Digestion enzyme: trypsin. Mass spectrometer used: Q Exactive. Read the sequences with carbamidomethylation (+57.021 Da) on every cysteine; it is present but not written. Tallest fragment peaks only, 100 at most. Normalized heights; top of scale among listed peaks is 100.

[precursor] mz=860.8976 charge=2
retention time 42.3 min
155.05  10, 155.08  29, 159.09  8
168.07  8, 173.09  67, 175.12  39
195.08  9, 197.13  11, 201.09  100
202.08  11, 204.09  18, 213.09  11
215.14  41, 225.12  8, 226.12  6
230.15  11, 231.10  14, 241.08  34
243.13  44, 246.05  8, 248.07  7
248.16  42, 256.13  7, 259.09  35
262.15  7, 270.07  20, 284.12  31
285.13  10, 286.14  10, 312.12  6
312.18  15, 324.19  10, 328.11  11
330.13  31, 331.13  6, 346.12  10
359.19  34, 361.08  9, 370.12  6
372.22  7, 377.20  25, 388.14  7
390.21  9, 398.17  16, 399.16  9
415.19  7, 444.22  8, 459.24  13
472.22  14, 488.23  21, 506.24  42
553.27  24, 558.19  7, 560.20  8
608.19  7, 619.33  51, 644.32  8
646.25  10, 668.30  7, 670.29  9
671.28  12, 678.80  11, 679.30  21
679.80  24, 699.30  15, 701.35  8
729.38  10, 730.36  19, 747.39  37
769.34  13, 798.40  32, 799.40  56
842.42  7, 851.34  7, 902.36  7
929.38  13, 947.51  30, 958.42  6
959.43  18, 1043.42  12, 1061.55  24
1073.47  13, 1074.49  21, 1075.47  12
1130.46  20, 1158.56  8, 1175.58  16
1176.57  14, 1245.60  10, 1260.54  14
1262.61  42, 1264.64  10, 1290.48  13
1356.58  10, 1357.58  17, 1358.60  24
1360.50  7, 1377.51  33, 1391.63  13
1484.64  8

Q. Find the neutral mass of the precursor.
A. 1719.781 Da, where the mass equals 2 times (m/z − 1.00728).

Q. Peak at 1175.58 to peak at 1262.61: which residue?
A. Between the peaks lies a gap of 87.03, matching serine (S), for which the residue mass is 87.03.

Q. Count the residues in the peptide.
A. Peptide length = 15 residues.

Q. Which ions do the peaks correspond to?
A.
  248.16 y2 +TK
  377.20 y3 +E
  506.24 y4 +E
  619.33 y5 +L
  747.39 y6 +Q
  947.51 y8 +SL
  1061.55 y9 +N
  1175.58 y10 +N
  1262.61 y11 +S
  201.09 b2 +AE
  330.13 b3 +E
  230.15 y2-H2O
  359.19 y3-H2O
  488.23 y4-H2O
  729.38 y6-H2O
  730.36 y6-NH3
  1158.56 y10-NH3
  1245.60 y11-NH3
  312.12 b3-H2O
  173.09 a2
  328.11 int(EES-H2O)
  331.13 int(ESN)
  346.12 int(EES)
  370.12 int(EEE-H2O)
  388.14 int(EEE)

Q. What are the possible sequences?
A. AEEESNNSLQLEETK
Assignment confidence: 99%

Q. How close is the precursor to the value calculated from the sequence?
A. The m/z should be 860.8972 in theory, so the error is +0.4 ppm.